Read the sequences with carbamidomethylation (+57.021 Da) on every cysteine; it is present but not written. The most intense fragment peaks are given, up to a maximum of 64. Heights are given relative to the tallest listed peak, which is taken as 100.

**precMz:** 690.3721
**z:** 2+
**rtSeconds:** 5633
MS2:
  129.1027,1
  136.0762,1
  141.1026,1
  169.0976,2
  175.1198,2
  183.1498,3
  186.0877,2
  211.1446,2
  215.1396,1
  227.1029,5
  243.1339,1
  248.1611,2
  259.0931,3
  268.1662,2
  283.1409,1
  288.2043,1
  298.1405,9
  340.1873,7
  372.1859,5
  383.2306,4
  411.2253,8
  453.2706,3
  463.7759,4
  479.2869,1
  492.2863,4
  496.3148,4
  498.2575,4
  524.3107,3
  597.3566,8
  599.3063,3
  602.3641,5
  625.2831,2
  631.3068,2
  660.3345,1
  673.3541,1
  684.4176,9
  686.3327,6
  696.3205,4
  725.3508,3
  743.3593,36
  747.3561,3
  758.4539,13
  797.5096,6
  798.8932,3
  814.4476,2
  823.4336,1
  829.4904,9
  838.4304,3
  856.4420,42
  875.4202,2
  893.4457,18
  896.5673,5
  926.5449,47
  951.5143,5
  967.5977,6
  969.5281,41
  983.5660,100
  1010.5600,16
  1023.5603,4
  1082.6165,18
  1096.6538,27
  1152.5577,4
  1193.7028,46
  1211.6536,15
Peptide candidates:
1. APEILLGSTSYTK (0.90)
Mods: none
Chemical formula: C62H102N14O21
Precursor mass error: -3.4 ppm
Backbone bonds with an ion: 10 of 12
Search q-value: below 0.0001
Labelled peaks: y8 (856.44); b10 (969.53); y7 (743.36); y10 (1082.62); y11 (1211.65); b3 (298.14); b4 (411.23); int(PEI) (340.19); y6 (686.33); y7^2 (372.19); b10-H2O (951.51); y4 (498.26); a4 (383.23); a5 (496.31); int(PEIL) (453.27); y7-H2O (725.35); b5 (524.31); y8-H2O (838.43); y5 (599.31); b2 (169.10); y2 (248.16); y1-H2O (129.10); a2 (141.10); imm Y (136.08)
Another precursor seems to contribute: GQPLGPAGVQVSLR/2 at m/z 689.90, with y1 (175.12); b2 (186.09); b3 (283.14); y2 (288.20); y5 (602.36); y7 (758.45); y8 (829.49); y9 (926.54); y10 (983.57); y11 (1096.65); y12 (1193.70)

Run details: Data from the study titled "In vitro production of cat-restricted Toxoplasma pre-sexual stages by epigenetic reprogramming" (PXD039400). Species in the dataset: Homo sapiens and Toxoplasma gondii RH. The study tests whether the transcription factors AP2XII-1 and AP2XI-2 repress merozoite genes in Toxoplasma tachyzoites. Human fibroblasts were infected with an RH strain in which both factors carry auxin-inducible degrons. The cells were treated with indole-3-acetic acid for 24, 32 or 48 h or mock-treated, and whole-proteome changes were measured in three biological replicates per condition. Conditions of this sample: strain: RH AP2XII-1 mAID / AP2XI-2 mAID; material: infected human foreskin fibroblast cells; genotype: AP2XII-1 and AP2XI-2 conditional double knockdown (auxin-inducible degron); treatment: indole-3-acetic acid (AP2 depletion); time: 48 h; medium: DMEM with 10% fetal bovine serum. Protein digestion was performed with trypsin. The data come from Q Exactive HF.